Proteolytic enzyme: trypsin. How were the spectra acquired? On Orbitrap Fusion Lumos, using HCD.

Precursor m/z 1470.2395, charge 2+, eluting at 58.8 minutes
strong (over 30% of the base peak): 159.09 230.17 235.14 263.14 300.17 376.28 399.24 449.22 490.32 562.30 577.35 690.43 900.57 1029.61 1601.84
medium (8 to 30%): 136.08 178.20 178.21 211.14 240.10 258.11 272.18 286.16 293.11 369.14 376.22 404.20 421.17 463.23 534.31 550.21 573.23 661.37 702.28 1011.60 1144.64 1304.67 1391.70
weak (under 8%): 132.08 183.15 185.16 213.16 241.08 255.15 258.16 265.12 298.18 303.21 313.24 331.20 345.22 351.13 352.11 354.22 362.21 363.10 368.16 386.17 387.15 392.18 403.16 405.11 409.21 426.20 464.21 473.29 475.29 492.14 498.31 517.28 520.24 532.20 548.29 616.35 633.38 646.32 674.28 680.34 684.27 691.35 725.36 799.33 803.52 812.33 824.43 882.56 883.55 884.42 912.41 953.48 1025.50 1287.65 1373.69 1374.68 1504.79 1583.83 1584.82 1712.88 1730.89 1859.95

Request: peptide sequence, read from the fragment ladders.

Precursor m/z = 1470.2395, charge = 2+, neutral mass = 2938.464 Da.

y series, read from the C-terminus, starting from water plus a proton (19.018):
y1 376.28: +357.26 = K(+229.16)
y2 490.32: +114.04 = N
y3 577.35: +87.03 = S
y4 690.43: +113.08 = L/I
y5 803.52: +113.09 = L/I
y6 900.57: +97.05 = P
y7 1029.61: +129.04 = E
y8 1144.64: +115.03 = D
y9 1304.67: +160.03 = C(+57.02)
y10 1391.70: +87.03 = S
y11 1504.79: +113.09 = L/I
y12 1601.84: +97.05 = P
How far from the last y ion to MH+? 1337.63 = an open gap

Reading from the N-terminal end, the b series starts at a proton (1.007):
b2 263.14: +262.13 = a gap that may be V + Y (this step gives no order)
b3 449.22: +186.08 = W
b4 562.30: +113.08 = L/I
b5 661.37: +99.07 = V
b6 824.43: +163.06 = Y
b7 953.48: +129.05 = E

Joining the ladders at b 953.48 and y 1601.84: 385.16 = an open gap

From these steps alone: [gap 262.13]WLVYE[gap 385.16]PLSC(cam)DEPLLSNK(tmt). Leu and Ile weigh the same, so both are written L.

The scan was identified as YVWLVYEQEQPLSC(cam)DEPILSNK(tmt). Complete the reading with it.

- YV: calculated 262.132, observed 262.13
- QEQ: calculated 385.160, observed 385.16
Calculated mass 2938.463 Da; observed 2938.464 Da.

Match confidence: very high
Labelled peaks: 136.08 Y immonium, 159.09 W immonium, 183.15 PL-CO internal, 185.16 LV-CO internal, 211.14 PL internal, 213.16 LV internal, 230.17 tag ion, 235.14 a2, 240.10 EQ-H2O internal, 258.11 EQ internal, 258.16 VW-CO internal, 263.14 b2, 265.12 YE-CO internal, 272.18 WL-CO internal, 286.16 VW internal, 293.11 YE internal, 298.18 PLS internal, 300.17 WL internal, 363.10 SC(cam)D internal, 368.16 QEQ-H2O internal, 369.14 EQE-H2O internal, 376.22 LVY internal, 376.28 y1, 386.17 QEQ internal, 387.15 EQE internal, 392.18 VYE internal, 399.24 VWL internal, 403.16 YEQ-H2O internal, 405.11 C(cam)DE internal, 421.17 YEQ internal, 449.22 b3, 473.29 y2-NH3, 490.32 y2, 492.14 SC(cam)DE internal, 498.31 VWLV internal, 520.24 VYEQ internal, 534.31 a4, 550.21 YEQE internal, 562.30 b4, 573.23 PLSC(cam)D internal, 577.35 y3, 633.38 a5, 661.37 b5, 690.43 y4, 702.28 PLSC(cam)DE internal, 803.52 y5, 824.43 b6, 882.56 y6-H2O, 883.55 y6-NH3, 900.57 y6, 953.48 b7, 1011.60 y7-H2O, 1029.61 y7, 1144.64 y8, 1287.65 y9-NH3, 1304.67 y9, 1373.69 y10-H2O, 1374.68 y10-NH3, 1391.70 y10, 1504.79 y11, 1583.83 y12-H2O, 1584.82 y12-NH3, 1601.84 y12, 1712.88 y13-NH3